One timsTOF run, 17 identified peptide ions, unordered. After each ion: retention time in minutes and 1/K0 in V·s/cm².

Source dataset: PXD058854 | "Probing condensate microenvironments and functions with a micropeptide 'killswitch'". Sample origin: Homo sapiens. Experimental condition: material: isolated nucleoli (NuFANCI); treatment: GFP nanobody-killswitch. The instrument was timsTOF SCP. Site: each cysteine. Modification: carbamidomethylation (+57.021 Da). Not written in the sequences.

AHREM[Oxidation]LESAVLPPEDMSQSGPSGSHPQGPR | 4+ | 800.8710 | 26.7 min | 0.975
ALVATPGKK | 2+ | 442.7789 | 13.1 min | 0.781
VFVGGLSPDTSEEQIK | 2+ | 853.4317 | 35.0 min | 1.096
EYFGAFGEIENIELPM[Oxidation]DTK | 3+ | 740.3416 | 52.7 min | 0.924
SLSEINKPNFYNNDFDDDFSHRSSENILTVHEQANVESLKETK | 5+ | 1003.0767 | 39.6 min | 1.126
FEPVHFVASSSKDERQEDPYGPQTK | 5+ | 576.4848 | 27.6 min | 0.874
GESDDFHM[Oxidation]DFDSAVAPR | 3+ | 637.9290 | 37.1 min | 0.881
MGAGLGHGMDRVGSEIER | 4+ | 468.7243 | 26.0 min | 0.791
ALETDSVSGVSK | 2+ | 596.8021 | 18.1 min | 0.881
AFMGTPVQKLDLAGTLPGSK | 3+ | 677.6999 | 43.5 min | 0.945
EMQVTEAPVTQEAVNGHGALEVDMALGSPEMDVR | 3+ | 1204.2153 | 47.5 min | 1.126
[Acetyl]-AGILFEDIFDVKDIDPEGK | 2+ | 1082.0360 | 63.9 min | 1.326
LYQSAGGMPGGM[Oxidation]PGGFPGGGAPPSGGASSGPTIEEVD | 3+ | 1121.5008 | 45.8 min | 1.054
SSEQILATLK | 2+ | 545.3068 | 32.5 min | 0.865
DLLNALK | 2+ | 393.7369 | 32.4 min | 0.733
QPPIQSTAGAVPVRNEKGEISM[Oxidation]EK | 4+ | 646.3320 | 22.2 min | 0.890
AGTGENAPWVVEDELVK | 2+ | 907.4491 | 43.3 min | 1.107